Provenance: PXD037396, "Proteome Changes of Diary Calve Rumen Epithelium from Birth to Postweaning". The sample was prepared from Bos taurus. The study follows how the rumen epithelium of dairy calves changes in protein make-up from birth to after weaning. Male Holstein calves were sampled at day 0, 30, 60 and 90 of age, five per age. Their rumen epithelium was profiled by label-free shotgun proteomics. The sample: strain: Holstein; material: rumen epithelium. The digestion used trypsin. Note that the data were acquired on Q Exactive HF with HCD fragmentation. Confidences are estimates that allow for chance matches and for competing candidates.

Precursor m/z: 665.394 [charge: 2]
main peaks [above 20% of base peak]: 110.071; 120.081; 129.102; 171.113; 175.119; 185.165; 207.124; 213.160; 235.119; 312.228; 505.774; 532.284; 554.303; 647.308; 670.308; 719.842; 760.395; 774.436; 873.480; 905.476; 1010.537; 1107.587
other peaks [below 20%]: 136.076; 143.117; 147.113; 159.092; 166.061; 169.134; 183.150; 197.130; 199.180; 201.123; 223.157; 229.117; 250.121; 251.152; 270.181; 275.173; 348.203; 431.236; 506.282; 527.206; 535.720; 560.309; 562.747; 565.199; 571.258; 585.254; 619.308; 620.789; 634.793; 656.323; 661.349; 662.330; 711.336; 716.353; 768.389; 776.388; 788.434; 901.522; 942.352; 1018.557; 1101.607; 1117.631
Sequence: IVVLMLTGEVQK
Certainty: very strong, 99%
Molecular formula: C60H108N14O17S; Share of listed intensity explained: 21%; Protein: Collagen alpha-3(VI) chain (COL6A3, E1BB91); Location: 2703-2714; Organism: Bos taurus; Precursor neutral mass: 1328.773 Da; Stretches of unproven order: I1-V2, G8-V10
Peak identities:
213.160  b2
185.165  a2
129.102  y1-H2O
905.476  y8
312.228  b3
774.436  y7
661.349  y6
1018.557  y9
560.309  y5
1117.631  y10
147.113  y1
275.173  y2